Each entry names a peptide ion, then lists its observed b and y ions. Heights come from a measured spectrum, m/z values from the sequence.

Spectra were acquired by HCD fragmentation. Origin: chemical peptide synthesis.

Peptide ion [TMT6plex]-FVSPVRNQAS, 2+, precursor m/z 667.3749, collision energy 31
* 177.087 4 <y2>
* 377.239 69 <b1>
* 419.188 4 <y4>
* 458.284 44 <b6++>
* 476.307 57 <b2>
* 515.306 31 <b7++>
* 563.339 46 <b3>
* 579.335 44 <b8++>
* 614.854 100 <b9++>
* 759.460 29 <b5>
* 771.411 34 <y7>
* 858.443 57 <y8>
* 957.511 58 <y9>

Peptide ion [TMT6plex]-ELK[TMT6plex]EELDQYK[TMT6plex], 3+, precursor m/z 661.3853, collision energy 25
* 359.213 5 <b1>
* 376.276 8 <y1>
* 415.281 5 <b3++>
* 472.297 2 <b2>
* 479.802 12 <b4++>
* 539.339 10 <y2>
* 544.324 30 <b5++>
* 600.866 18 <b6++>
* 658.379 100 <b7++>
* 667.398 40 <y3>
* 722.408 17 <b8++>
* 755.930 4 <y8++>
* 782.425 12 <y4>
* 803.940 9 <b9++>
* 812.472 10 <y9++>
* 895.509 12 <y5>
* 1024.551 5 <y6>
* 1153.594 2 <y7>
* 1315.751 2 <b7>

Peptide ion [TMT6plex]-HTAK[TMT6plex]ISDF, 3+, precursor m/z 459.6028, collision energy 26
* 166.086 32 <y1>
* 184.118 3 <b1++>
* 234.642 11 <b2++>
* 270.161 8 <b3++>
* 281.113 21 <y2>
* 367.229 14 <b1>
* 368.145 7 <y3>
* 448.790 94 <b4++>
* 468.277 5 <b2>
* 481.229 4 <y4>
* 505.332 70 <b5++>
* 548.848 42 <b6++>
* 606.361 100 <b7++>
* 838.487 13 <y5>
* 909.524 3 <y6>

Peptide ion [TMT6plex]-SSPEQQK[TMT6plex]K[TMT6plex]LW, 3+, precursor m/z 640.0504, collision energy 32
* 205.097 8 <y1>
* 317.202 30 <b1>
* 404.234 44 <b2>
* 516.852 11 <y4++>
* 580.881 15 <y5++>
* 622.356 44 <b7++>
* 630.330 64 <b4>
* 644.911 100 <y6++>
* 709.432 11 <y7++>
* 757.958 97 <y8++>
* 801.474 77 <y9++>
* 886.447 13 <b6>
* 1032.697 15 <y4>

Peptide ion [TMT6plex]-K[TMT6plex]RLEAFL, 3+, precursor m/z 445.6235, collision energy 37
* 132.102 51 <y1>
* 279.170 20 <y2>
* 294.218 3 <b1++>
* 372.268 11 <b2++>
* 428.810 5 <b3++>
* 493.332 100 <b4++>
* 528.850 54 <b5++>
* 602.384 16 <b6++>

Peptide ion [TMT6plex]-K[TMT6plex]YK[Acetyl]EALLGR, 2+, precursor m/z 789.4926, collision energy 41
* 175.119 50 <y1>
* 232.140 14 <y2>
* 345.224 9 <y3>
* 458.309 12 <y4>
* 525.323 100 <b4++>
* 529.346 39 <y5>
* 560.842 69 <b5++>
* 587.428 23 <b1>
* 617.384 19 <b6++>
* 658.388 7 <y6>
* 702.437 8 <b8++>
* 828.494 11 <y7>
* 920.597 9 <b3>
* 991.557 9 <y8>
* 1049.640 27 <b4>
* 1120.677 15 <b5>